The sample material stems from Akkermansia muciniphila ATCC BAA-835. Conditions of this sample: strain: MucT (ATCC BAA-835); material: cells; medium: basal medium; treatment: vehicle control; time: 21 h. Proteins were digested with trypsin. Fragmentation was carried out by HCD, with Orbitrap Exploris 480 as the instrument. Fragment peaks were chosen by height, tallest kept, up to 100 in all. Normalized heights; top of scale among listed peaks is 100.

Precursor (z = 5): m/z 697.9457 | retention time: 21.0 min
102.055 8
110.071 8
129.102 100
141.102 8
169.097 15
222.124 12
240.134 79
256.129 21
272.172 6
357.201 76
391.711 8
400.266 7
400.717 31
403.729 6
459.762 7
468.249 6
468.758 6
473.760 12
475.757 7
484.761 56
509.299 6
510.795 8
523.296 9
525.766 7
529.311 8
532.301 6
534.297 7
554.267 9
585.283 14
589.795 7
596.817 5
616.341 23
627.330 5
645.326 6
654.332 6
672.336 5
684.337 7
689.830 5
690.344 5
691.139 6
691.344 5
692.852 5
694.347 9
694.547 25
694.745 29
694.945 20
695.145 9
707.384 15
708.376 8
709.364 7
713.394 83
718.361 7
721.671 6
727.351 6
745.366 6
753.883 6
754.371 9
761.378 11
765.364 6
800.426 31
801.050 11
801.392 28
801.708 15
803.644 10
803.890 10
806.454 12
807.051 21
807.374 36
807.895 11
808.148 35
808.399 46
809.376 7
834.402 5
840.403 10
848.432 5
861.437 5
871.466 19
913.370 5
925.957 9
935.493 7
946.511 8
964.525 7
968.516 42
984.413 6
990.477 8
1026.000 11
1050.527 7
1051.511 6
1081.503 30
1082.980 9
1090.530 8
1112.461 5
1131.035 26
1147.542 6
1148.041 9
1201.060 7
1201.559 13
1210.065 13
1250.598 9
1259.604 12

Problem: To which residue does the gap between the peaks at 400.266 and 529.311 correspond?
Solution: The residue matching the gap of 129.045 is glutamate (E), residue mass 129.043.

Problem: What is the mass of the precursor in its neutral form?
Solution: That works out to 3484.692 Da: (m/z − 1.00728) × 5.

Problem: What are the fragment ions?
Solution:
  272.172 y2
  400.266 y3
  529.311 y4
  616.341 y5
  713.394 y6
  357.201 y6²⁺
  800.426 y7
  400.717 y7²⁺
  871.466 y8
  968.516 y9
  484.761 y9²⁺
  534.297 y10²⁺
  627.330 y12²⁺
  692.852 y13²⁺
  761.378 y14²⁺
  861.437 y16²⁺
  925.957 y17²⁺
  990.477 y18²⁺
  1026.000 y19²⁺
  684.337 y19³⁺
  1147.542 y22²⁺
  765.364 y22³⁺
  964.525 b9
  532.301 b10²⁺
  596.817 b11²⁺
  654.332 b12²⁺
  718.361 b14²⁺
  753.883 b15²⁺
  1051.511 b20²⁺
  1210.065 b23²⁺
  807.051 b23³⁺
  1259.604 b24²⁺
  391.711 y7-H2O²⁺
  475.757 y9-H2O²⁺
  1081.503 y21-NH3²⁺
  240.134 b2-H2O
  169.097 b3-H2O²⁺
  848.432 b8-NH3
  946.511 b9-H2O
  473.760 b9-H2O²⁺
  523.296 b10-H2O²⁺
  645.326 b12-H2O²⁺
  709.364 b14-H2O²⁺
  745.366 b15-NH3²⁺
  1201.060 b23-H2O²⁺
  1201.559 b23-NH3²⁺
  1250.598 b24-H2O²⁺
  102.055 a1
  694.347 parent-H2O⁵⁺
  694.547 parent-NH3⁵⁺
  256.129 int(PAS)
  110.071 imm. H
  694.745 parent-NH3⁵⁺+i
  694.945 parent-NH3⁵⁺+2i
  695.145 parent-NH3⁵⁺+3i
  1148.041 y22²⁺+i

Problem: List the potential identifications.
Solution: {"EKPERPAGVVEDGAAEETVHMADVPASPSEKPR": "99%"}

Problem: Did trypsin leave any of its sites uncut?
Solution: None.